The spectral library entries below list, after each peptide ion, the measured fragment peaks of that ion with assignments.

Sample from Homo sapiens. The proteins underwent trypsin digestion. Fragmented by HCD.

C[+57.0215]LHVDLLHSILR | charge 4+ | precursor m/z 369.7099
[
102.0012/6
110.0717/100 = H immonium
116.0170/6
133.0430/5 = a1
144.0112/3
166.0613/6
173.1290/7 = int SI-CO
175.1191/11 = y1
201.1232/7 = int SI
209.1398/3 = int HV-CO
223.1558/4 = int LH-CO
225.0981/2 = int HS
229.0990/4
229.1193/3 = int DL
234.1233/5
237.1349/3 = int HV
246.1277/4 = a2
251.1503/12 = int LH
271.1765/4 = y2-NH3
285.0096/15
288.2025/14 = y2
294.2236/3
304.1880/7 = y5-H2O^2
304.6288/3
307.1974/2
313.1926/19 = y5^2
316.2037/4
352.1620/4 = int HVD
355.0701/34
358.1955/2
360.7286/4 = y6-H2O^2
365.4540/3 = p-NH3^4
366.1576/5
372.7435/2
394.1538/13
395.5688/7
397.5744/3
401.2870/9 = y3
401.5712/7 = y10^3
403.5789/4
411.1803/10 = b3
426.2771/3 = y7^2
433.2617/3
439.5998/3
451.2671/3 = int LLHS
465.2405/5
474.7859/2 = y8-H2O^2
483.7917/7 = y8^2
486.8014/3
488.3197/40 = y4
493.2205/4
494.3390/9
524.3210/3 = y9-H2O^2
533.3228/5 = y9^2
578.3273/6
607.3645/5 = y5-H2O
608.2515/15
608.3582/3
625.2757/4 = b5
625.3773/18 = y5
631.3951/4
721.3336/6
738.3505/5
738.4657/4 = y6
]
Match confidence: 0.99

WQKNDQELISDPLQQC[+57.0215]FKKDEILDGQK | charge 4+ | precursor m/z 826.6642
[
101.0714/10 = Q immonium
102.0552/7 = E immonium
120.0808/9 = F immonium
129.1026/19 = y1-H2O
130.0653/7
132.0809/7
136.0759/8
143.1180/40
147.1125/10 = y1
159.0917/40 = W immonium
170.0599/16
171.1125/22
183.1494/9 = int PL-CO
199.1802/7
211.1447/7 = int PL
315.1441/15 = b2
332.1933/30 = y3
339.2025/9 = int PLQ
447.2194/8 = y4
456.6959/7 = b7-NH3^2
457.1985/8 = b7-NH3^2 13C
465.2095/28 = b7^2
504.7260/10
507.7495/17
507.8187/10
513.2384/18 = b8-NH3^2
521.7520/32 = b8^2
560.3027/12 = y5
649.6695/19 = y16^3
650.0062/31 = y16^3 13C
670.3281/7
727.3710/20
755.0515/8
802.4222/7 = y7
808.4172/7
821.7661/24
828.4416/21
832.9417/9
833.4409/12
868.9366/10 = y14^2
901.4427/8
912.3878/10 = b7-NH3
929.4032/23 = b7
954.4811/22 = y24^3
968.5362/12
974.0035/100 = y16^2
997.4963/12
1004.0204/17
1014.6258/23
1015.6116/7
1024.5057/7
1025.4757/12 = b8-NH3
1031.5187/19 = y17^2
1042.4978/29 = b8
1045.5267/8
1046.5691/12
1066.5304/14 = y18-NH3^2
1075.0366/82 = y18^2
1097.0890/7
1097.6187/10
1123.5593/7
1131.5768/30 = y19^2
1188.6130/14
1357.6238/7 = b11
]
Match confidence: 0.99